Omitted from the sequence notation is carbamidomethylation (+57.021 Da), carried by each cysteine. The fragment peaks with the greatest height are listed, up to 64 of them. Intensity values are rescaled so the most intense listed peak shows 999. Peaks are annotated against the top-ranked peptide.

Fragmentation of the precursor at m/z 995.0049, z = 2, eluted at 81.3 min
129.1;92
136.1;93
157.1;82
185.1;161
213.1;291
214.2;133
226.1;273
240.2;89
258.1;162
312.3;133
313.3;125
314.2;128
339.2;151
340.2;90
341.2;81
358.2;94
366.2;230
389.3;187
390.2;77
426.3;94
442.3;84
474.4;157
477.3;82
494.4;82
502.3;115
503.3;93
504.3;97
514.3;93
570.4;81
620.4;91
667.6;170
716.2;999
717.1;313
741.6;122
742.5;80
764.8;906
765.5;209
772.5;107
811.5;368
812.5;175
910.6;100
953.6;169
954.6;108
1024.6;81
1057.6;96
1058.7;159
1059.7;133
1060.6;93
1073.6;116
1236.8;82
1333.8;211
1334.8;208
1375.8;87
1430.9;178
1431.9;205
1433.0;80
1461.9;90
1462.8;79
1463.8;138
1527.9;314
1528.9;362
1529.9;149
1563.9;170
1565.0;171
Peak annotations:
m/z 514.3: y4
m/z 811.5: y7
m/z 910.6: y8
m/z 1073.6: y9
m/z 1236.8: y10
m/z 1333.8: y11
m/z 667.6: y11++
m/z 1430.9: y12
m/z 716.2: y12++
m/z 1527.9: y13
m/z 764.8: y13++
m/z 129.1: y1-H2O
m/z 157.1: b2-H2O
m/z 258.1: b3-H2O
m/z 136.1: Imm-Y
m/z 812.5: y7 13C
m/z 1334.8: y11 13C
m/z 1528.9: y13 13C
Possible sequences: {"SSTVSPPPYYVPTVYGFK": "90%"}
Molecular formula: C96H137N19O27; Precursor mass error: +1.1 ppm; Backbone bonds with an ion: 8 of 17; Protein: Casein kinase II subunit beta (TGME49_268810, A0A125YK54); Location: 234-251; Species: Toxoplasma gondii; Observed mass: 1987.995 Da

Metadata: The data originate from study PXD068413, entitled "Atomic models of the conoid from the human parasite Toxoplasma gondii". Biological source: Toxoplasma gondii. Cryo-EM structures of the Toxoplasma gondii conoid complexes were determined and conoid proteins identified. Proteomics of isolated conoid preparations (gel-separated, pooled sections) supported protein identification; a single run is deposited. Proteins were cut into peptides with trypsin. Instrument | Orbitrap Eclipse. Low-resolution MS/MS; allow 0.5 m/z on fragment masses.